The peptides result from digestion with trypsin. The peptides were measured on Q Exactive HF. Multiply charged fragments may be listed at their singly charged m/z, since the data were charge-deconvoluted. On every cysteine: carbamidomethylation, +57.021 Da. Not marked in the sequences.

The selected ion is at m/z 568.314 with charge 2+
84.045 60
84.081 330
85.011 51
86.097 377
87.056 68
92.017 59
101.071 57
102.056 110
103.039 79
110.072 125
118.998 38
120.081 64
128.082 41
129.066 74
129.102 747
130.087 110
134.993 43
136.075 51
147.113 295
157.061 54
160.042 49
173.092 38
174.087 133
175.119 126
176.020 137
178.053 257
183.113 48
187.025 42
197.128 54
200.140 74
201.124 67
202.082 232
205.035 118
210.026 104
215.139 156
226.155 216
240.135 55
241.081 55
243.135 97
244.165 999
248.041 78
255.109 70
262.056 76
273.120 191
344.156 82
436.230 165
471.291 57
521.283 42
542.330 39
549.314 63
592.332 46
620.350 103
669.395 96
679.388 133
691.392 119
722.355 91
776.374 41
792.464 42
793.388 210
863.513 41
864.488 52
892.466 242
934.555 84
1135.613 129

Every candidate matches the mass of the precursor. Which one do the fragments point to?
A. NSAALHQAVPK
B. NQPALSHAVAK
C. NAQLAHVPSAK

Select A (NSAALHQAVPK). Matches (b and y ions) = 13 for A, 1 for B and 1 for C.

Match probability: 0.99
Interpreted peaks:
84.045 → imm. Q-NH3
84.081 → imm. K-NH3
86.097 → imm. L/I
87.056 → a1
101.071 → imm. Q
110.072 → imm. H
129.102 → y1-H2O
130.087 → y1-NH3
147.113 → y1
174.087 → a2
197.128 → int(VP)
202.082 → b2
226.155 → y2-H2O
244.165 → y2
255.109 → b3-H2O
273.120 → b3
344.156 → b4
436.230 → int(HQAV)
542.330 → y5
679.388 → y6
722.355 → b7
776.374 → b8-NH3
792.464 → y7
793.388 → b8
863.513 → y8
892.466 → b9
934.555 → y9